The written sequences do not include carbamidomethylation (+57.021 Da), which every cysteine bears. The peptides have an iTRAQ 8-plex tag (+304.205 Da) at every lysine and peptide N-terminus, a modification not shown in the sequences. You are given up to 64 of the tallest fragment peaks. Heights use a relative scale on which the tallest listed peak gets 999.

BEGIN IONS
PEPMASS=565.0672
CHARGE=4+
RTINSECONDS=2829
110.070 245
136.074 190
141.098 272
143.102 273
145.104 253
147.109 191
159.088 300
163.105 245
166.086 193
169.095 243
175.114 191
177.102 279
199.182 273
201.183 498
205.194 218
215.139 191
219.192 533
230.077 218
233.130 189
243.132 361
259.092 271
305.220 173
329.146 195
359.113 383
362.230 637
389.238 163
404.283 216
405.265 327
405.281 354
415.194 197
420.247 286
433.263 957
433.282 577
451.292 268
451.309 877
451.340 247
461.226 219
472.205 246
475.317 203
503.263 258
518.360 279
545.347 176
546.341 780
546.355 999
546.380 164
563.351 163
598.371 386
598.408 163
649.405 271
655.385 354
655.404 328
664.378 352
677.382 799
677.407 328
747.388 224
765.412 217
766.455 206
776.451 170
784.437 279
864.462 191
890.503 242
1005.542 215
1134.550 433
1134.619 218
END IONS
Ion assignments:
546.355,b3
433.263,b2
451.309,y1
362.230,b1
1134.550,b8
598.371,y2
359.113,int. NDE
405.281,a2
655.404,y3
677.407,b4
518.360,a3
784.437,y4
890.503,b6
1005.542,b7
766.455,y4-H2O
776.451,b5
Hits:
* GALMVNDELLLEGFK [0.50]
* GALMVNDELILEGFK [0.50]
Leucine and isoleucine cannot be told apart here.

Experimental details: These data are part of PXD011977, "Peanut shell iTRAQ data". The sample derives from Arachis hypogaea. Sample details: run type: fraction series; material: shell; extract: high-pH reversed-phase peptide fraction; itraq channels: mixed treatment conditions. Protein digestion was performed with trypsin. Spectra from TripleTOF 5600.